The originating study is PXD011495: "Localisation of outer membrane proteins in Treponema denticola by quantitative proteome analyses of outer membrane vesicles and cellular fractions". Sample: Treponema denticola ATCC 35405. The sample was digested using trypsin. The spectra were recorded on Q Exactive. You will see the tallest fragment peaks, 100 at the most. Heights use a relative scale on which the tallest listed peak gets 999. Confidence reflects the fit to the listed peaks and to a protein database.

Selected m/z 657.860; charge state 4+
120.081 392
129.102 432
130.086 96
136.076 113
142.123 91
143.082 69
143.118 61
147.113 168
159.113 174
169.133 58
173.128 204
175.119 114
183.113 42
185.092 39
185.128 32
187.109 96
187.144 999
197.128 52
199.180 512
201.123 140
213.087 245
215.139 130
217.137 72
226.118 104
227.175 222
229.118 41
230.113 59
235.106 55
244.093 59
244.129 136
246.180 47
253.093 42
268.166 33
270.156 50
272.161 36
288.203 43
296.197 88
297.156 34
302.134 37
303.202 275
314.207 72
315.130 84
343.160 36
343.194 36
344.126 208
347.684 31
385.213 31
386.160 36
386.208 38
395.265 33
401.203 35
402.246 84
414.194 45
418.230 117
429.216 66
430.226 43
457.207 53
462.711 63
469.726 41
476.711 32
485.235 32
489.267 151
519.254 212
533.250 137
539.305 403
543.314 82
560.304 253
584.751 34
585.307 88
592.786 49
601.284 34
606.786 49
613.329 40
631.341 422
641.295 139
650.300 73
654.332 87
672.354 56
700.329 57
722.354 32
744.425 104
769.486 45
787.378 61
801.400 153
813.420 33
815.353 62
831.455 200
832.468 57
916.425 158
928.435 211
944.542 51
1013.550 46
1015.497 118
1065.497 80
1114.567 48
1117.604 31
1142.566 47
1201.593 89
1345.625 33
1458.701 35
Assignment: ILSVDKIEDSKPDMILSIAAADGVK
Confidence: 99%
Bond coverage: 14 of 24
Protein match: DUF4139 domain-containing protein (TDE_2671, Q73JA4)
Taxon: Treponema denticola
Observed mass: 2627.411 Da
Peak annotations: 129.102 is y1-H2O | 130.086 is y1-NH3 | 147.113 is y1 | 199.180 is a2 | 227.175 is b2 | 244.093 is internal-ADG | 246.180 is y2 | 272.161 is internal-SIA | 296.197 is b3-H2O | 302.134 is internal-SVD | 303.202 is y3 | 314.207 is b3 | 315.130 is internal-AADG | 343.160 is internal-ADGV | 344.126 is internal-PDM | 395.265 is b4-H2O | 401.203 is y4-NH3 | 418.230 is y4 | 430.226 is internal-SVDK | 489.267 is y5 | 560.304 is y6 | 613.329 is y7-H2O | 631.341 is y7 | 744.425 is y8 | 769.486 is b7 | 831.455 is y9 | 944.542 is y10 | 1013.550 is b9